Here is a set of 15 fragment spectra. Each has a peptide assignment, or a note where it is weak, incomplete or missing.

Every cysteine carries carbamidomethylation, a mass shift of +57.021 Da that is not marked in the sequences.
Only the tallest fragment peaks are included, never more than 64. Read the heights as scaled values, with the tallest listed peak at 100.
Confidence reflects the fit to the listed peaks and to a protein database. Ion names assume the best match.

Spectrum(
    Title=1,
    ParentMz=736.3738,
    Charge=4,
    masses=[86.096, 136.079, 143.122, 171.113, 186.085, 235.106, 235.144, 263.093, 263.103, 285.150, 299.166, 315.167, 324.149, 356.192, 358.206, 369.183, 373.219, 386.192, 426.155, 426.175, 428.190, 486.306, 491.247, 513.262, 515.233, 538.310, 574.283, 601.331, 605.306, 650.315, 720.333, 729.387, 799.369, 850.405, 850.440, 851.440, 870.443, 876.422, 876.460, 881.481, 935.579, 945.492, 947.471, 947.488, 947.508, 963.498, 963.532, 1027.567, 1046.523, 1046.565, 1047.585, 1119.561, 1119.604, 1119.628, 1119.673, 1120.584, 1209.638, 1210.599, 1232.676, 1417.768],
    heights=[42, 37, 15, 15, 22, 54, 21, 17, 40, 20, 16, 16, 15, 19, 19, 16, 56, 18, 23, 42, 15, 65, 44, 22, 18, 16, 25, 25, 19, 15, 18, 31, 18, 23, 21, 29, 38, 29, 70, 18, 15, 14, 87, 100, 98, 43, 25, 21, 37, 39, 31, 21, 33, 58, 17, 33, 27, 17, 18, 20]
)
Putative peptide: not identified

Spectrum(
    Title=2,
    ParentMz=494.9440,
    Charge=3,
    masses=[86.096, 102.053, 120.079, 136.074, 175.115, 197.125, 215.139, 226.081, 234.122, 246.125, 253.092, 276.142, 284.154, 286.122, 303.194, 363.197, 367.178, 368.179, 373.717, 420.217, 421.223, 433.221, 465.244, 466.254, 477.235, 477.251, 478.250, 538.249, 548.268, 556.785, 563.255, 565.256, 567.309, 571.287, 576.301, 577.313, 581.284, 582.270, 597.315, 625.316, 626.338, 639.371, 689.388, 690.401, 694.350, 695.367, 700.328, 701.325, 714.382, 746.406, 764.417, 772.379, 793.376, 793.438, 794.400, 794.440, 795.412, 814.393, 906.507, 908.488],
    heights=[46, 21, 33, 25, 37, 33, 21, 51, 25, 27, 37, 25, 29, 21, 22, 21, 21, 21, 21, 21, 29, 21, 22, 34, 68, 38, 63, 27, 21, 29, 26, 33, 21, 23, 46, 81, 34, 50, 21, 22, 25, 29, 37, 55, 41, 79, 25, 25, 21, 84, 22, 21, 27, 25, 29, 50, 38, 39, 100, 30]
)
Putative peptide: unassigned

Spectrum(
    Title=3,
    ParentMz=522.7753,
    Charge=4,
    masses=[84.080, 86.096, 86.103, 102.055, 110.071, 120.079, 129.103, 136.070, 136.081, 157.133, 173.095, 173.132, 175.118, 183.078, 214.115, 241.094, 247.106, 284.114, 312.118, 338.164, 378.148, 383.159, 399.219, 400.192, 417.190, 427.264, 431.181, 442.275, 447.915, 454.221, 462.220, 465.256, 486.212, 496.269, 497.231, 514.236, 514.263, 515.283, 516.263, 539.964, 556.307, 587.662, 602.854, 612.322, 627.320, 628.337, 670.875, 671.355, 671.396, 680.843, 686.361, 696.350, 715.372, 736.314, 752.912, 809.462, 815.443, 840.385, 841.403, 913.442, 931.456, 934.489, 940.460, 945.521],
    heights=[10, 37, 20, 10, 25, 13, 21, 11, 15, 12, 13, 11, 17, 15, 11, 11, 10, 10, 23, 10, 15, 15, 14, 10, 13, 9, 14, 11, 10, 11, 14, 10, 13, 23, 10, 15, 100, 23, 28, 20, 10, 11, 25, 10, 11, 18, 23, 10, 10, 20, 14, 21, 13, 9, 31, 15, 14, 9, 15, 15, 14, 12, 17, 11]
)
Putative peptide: unidentified

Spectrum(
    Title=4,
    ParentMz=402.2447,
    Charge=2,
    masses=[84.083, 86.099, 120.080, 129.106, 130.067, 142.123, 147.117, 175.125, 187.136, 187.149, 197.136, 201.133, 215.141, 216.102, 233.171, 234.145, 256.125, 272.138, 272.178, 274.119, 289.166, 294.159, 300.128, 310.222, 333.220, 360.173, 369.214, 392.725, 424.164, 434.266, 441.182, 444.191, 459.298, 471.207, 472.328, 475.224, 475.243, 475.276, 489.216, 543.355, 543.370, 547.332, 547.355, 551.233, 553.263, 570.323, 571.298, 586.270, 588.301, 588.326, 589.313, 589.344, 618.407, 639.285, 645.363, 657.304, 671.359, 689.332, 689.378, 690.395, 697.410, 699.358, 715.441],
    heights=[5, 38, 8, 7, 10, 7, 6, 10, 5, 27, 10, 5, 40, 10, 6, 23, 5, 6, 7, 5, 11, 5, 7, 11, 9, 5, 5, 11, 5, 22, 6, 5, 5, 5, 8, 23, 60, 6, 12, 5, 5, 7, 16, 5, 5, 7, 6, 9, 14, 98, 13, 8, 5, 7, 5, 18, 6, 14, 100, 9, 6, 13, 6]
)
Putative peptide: no peptide assigned

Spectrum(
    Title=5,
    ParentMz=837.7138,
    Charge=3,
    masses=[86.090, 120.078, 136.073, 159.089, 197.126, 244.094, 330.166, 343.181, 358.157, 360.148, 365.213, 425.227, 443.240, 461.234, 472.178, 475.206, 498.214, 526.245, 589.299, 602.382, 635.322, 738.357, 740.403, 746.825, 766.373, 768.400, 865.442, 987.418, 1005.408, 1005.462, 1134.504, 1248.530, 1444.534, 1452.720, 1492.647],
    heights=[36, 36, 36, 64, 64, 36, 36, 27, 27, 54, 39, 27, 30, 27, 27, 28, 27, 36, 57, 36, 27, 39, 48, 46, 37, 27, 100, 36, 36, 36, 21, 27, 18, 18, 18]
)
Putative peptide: no peptide assigned

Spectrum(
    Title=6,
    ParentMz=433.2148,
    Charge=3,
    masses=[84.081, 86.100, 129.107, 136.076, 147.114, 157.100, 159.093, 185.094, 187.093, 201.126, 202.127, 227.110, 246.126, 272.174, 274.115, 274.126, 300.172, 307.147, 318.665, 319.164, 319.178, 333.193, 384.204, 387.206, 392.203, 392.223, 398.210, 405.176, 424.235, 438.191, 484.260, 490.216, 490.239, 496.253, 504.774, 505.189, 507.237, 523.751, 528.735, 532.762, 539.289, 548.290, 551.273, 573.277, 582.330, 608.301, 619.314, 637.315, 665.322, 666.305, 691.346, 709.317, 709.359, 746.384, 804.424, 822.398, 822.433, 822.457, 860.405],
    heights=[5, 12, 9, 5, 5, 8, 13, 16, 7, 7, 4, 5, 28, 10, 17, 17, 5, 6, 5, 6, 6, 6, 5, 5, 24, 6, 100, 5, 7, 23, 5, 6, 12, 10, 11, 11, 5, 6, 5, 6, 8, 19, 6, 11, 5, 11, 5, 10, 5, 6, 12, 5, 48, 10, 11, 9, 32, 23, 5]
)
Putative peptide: no reliable match

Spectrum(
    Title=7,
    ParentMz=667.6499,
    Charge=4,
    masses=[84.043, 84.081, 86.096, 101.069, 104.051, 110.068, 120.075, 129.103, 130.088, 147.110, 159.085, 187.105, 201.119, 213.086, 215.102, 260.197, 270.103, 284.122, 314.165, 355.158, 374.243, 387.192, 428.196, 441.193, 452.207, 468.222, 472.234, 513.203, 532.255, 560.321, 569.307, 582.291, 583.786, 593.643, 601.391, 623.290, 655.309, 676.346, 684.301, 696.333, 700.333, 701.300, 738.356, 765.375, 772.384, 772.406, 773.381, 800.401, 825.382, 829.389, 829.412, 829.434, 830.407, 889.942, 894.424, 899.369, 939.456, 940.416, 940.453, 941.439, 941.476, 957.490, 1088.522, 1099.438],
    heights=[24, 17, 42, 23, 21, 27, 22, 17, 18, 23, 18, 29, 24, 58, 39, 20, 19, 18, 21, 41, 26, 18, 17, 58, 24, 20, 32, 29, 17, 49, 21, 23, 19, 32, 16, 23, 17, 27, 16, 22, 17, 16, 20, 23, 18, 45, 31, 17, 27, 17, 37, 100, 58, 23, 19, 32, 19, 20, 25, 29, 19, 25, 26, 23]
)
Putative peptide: no peptide assigned

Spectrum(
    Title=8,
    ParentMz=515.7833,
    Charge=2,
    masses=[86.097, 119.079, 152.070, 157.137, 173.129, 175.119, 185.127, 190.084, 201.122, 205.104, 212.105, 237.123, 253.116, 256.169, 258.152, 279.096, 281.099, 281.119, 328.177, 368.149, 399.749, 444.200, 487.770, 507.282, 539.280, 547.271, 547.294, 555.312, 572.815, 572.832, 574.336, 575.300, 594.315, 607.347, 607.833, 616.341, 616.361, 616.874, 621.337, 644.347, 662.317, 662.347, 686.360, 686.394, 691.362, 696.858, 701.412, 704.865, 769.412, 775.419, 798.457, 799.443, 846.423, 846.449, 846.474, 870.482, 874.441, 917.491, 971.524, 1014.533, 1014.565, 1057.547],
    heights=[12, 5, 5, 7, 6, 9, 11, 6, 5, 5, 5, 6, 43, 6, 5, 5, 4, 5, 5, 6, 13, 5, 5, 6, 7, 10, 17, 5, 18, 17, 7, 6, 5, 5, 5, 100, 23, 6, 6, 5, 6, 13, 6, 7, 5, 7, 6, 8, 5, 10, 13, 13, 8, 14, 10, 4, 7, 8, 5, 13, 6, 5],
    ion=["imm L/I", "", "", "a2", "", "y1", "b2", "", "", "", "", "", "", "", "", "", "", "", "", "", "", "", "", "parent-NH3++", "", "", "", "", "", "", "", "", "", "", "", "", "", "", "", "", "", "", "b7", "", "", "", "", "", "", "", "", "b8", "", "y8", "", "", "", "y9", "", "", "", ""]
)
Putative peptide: LAGPSPYLGR [60%]

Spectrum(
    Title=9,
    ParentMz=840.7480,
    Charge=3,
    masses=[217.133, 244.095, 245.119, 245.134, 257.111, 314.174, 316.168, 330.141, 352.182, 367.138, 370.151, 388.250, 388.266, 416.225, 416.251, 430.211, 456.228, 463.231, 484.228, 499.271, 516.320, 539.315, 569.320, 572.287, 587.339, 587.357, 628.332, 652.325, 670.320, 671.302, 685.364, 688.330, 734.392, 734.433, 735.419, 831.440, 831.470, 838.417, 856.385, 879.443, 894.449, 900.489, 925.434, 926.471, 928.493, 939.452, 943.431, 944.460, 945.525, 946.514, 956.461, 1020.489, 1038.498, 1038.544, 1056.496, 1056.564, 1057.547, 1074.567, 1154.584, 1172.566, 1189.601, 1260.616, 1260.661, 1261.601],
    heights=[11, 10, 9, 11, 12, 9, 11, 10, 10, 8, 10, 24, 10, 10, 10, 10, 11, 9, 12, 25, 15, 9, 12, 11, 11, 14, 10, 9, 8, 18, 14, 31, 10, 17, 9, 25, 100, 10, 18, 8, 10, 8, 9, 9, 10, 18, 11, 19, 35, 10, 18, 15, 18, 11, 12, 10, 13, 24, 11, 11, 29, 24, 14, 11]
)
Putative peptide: none found

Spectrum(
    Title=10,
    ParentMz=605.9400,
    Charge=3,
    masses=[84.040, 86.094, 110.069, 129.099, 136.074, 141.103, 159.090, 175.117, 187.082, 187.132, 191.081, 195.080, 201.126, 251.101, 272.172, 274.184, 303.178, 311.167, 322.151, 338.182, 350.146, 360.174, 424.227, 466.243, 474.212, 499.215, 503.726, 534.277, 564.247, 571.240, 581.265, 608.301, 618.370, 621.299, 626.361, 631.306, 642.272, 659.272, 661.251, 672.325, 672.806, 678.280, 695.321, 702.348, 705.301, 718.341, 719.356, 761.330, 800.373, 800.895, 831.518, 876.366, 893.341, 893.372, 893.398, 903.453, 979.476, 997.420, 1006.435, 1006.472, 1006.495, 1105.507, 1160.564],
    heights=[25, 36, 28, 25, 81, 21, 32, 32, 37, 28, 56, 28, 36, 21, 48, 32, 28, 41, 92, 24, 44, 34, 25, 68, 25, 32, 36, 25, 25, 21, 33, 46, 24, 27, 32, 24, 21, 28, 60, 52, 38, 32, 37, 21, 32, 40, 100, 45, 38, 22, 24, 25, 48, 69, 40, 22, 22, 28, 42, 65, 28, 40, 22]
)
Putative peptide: unassigned

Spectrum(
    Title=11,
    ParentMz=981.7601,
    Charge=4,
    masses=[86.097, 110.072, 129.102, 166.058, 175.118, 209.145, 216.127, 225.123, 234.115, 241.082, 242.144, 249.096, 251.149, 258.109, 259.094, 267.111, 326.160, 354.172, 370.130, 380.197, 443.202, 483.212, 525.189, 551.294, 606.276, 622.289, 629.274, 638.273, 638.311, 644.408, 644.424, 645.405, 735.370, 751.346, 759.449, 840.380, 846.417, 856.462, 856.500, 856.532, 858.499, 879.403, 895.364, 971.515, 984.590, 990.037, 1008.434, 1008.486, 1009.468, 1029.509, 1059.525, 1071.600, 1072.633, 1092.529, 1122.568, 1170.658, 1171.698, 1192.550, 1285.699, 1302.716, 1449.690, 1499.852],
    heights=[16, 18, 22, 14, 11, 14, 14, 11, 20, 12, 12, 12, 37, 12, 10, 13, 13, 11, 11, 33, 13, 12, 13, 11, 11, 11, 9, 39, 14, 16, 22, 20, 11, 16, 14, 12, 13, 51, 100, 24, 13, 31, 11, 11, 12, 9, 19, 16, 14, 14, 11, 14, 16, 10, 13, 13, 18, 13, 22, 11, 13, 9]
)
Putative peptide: no peptide assigned

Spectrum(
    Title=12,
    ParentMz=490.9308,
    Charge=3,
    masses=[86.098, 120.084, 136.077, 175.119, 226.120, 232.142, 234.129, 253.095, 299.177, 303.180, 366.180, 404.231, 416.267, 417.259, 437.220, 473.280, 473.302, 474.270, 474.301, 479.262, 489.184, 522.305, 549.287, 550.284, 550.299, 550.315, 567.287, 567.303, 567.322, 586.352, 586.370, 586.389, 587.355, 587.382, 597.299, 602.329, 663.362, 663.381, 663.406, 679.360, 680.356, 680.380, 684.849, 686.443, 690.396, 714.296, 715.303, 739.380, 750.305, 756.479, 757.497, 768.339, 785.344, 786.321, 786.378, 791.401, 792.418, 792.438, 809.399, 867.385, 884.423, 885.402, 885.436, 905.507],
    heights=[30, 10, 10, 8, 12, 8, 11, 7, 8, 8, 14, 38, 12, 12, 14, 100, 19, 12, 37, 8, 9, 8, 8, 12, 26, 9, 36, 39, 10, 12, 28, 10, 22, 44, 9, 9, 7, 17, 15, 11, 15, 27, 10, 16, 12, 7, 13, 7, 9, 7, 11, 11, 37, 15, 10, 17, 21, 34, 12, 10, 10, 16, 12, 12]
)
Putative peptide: no reliable match

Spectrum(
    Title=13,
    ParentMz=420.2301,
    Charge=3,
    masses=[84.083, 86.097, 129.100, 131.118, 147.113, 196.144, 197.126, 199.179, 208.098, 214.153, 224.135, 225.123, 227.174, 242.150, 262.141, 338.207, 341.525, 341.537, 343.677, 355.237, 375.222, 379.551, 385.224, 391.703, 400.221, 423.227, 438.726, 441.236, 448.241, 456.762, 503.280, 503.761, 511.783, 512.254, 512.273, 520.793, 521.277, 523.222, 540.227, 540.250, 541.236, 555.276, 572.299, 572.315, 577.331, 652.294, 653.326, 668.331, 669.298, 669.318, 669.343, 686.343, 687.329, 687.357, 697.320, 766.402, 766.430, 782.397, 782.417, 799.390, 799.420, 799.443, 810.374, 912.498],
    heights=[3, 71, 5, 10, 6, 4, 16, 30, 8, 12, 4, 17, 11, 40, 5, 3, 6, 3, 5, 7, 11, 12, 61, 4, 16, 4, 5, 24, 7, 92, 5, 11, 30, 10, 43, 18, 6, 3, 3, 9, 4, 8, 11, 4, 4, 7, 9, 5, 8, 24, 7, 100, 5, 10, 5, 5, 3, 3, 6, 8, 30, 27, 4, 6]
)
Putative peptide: no reliable match

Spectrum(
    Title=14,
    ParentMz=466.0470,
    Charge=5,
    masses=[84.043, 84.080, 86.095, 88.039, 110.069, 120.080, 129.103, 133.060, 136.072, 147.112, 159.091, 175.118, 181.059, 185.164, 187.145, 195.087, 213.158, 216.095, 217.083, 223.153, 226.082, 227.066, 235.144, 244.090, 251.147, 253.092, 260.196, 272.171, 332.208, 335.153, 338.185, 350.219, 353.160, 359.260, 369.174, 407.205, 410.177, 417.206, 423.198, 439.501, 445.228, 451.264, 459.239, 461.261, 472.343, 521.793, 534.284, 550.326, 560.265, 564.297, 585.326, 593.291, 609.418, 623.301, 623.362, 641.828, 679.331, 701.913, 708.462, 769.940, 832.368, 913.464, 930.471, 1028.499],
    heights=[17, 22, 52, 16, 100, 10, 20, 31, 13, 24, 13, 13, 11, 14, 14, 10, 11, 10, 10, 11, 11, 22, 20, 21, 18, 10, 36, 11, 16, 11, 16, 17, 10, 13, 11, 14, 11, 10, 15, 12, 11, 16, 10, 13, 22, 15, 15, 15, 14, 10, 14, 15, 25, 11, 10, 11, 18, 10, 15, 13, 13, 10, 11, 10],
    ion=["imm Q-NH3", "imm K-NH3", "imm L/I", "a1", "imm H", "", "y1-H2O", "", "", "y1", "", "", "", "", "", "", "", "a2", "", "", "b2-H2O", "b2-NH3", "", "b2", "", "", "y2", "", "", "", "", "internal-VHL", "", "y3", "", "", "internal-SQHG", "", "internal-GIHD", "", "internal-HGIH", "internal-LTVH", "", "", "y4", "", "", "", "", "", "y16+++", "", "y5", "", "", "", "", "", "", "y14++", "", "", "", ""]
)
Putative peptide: DQDTLSQHGIHDGLTVHLVIK [90%]
PTMs: none
Molecular formula: C101H164N30O33

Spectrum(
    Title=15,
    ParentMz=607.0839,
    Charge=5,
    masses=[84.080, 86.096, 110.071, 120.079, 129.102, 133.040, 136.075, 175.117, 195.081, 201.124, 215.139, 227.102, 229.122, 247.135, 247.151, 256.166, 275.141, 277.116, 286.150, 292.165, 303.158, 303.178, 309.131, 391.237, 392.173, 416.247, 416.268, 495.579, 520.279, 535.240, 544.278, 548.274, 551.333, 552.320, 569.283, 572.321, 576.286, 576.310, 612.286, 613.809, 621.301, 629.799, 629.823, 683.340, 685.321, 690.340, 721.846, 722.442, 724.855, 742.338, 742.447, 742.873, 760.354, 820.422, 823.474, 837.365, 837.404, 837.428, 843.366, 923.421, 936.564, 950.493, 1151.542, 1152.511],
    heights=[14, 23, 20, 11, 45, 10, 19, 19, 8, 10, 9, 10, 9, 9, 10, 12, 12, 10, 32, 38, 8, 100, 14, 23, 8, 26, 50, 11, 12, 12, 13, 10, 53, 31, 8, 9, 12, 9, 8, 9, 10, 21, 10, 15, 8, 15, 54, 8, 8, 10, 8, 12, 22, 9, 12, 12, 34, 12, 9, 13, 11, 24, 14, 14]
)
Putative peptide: none found

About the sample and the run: The sample originates from Homo sapiens. Proteolytic enzyme: trypsin. The measurements were made on TripleTOF 5600.